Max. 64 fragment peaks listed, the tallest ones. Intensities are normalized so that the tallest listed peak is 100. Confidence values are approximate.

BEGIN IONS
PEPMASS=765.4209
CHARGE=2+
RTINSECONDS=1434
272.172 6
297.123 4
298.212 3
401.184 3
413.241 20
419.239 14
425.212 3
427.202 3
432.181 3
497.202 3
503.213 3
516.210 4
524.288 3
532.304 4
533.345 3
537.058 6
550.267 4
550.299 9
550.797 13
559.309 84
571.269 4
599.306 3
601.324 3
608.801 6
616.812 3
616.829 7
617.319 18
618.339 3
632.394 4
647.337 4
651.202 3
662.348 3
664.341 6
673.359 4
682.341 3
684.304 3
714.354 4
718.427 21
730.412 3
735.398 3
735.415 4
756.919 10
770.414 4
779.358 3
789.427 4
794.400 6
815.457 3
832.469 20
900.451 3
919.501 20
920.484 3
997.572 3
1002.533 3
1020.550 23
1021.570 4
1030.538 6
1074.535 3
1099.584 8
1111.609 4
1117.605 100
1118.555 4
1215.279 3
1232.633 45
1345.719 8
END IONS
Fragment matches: [(272.172, "y2 +PR"), (419.239, "y3 +F"), (718.427, "y6 +SVL"), (832.469, "y7 +N"), (919.501, "y8 +S"), (1020.550, "y9 +T"), (1117.605, "y10 +P"), (559.309, "y10++"), (1232.633, "y11 +D"), (616.812, "y11++"), (1345.719, "y12 +L"), (673.359, "y12++"), (298.212, "b3 +AIL"), (413.241, "b4 +D"), (1111.609, "b11"), (1002.533, "y9-H2O"), (1099.584, "y10-H2O"), (550.299, "y10-H2O++"), (550.797, "y10-NH3++"), (794.400, "b8-H2O")]
Hits: {"AILDPTSNSVLFPR": 0.99}
Theoretical neutral mass: 1528.8249 Da
Matched intensity: 70%
Bonds covered: 9 of 13
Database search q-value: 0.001
Residues the ladder does not order: A1-I2, S9-L11, P13-R14

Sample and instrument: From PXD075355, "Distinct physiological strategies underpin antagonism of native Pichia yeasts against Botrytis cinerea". The study covers Pichia kudriavzevii and Pichia kluyveri. Experimental condition: material: cells from culture; treatment: mono-culture. Proteins were cut into peptides with trypsin. What were the spectra measured on? timsTOF Pro.